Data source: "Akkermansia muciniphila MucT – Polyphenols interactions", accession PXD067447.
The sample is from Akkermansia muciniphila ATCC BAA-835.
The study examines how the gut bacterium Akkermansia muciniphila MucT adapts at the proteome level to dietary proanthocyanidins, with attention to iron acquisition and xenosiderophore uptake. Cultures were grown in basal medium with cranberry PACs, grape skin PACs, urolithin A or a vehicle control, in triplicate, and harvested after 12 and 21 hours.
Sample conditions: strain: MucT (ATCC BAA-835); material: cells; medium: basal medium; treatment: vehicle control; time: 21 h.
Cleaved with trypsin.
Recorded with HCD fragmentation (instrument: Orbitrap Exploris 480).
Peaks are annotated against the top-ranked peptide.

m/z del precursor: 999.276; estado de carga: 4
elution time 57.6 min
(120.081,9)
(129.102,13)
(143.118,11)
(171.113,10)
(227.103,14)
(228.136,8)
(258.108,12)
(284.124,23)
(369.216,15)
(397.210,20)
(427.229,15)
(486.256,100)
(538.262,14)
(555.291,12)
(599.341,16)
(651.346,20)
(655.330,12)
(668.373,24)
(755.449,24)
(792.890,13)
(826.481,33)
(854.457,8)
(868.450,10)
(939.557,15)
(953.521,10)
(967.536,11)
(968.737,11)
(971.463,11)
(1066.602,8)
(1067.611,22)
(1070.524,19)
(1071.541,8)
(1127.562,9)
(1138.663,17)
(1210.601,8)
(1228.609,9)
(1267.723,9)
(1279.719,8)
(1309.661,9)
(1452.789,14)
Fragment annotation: 486.256 (y5), 599.341 (y6 +I), 755.449 (y7 +R), 826.481 (y8 +A), 939.557 (y9 +L), 1067.611 (y10 +Q), 1138.663 (y11 +A), 1267.723 (y12 +E), 1452.789 (y14 +NA), 171.113 (b2 +GI), 427.229 (b5 +ANA), 555.291 (b6 +Q), 668.373 (b7 +I), 868.450 (b9 +AE), 971.463 (b10 +C), 1070.524 (b11 +V), 1127.562 (b12 +G), 1228.609 (b13 +T), 369.216 (y7-H2O^2+), 538.262 (b6-NH3), 651.346 (b7-NH3), 1210.601 (b13-H2O), 1309.661 (b14-H2O), 143.118 (a2), 227.103 (internal PE), 228.136 (internal VQ), 258.108 (internal QE), 284.124 (internal PEG), 397.210 (internal IPEG)
Leading candidate: GIANAQIAECVGTVQEMVNTSINVVNAEAQLARIPEGLA
Confidence in the match: 90%
Not ruled out: none
Formula: C169H285N49O58S2; Calculated monoisotopic mass: 3993.0300 Da; Intensity explained: 82%; Bonds covered: 18 of 38; Protein match: MotA/TolQ/ExbB proton channel (Amuc_0548, B2UP16); Organism: Akkermansia muciniphila; Observed mass: 3993.075 Da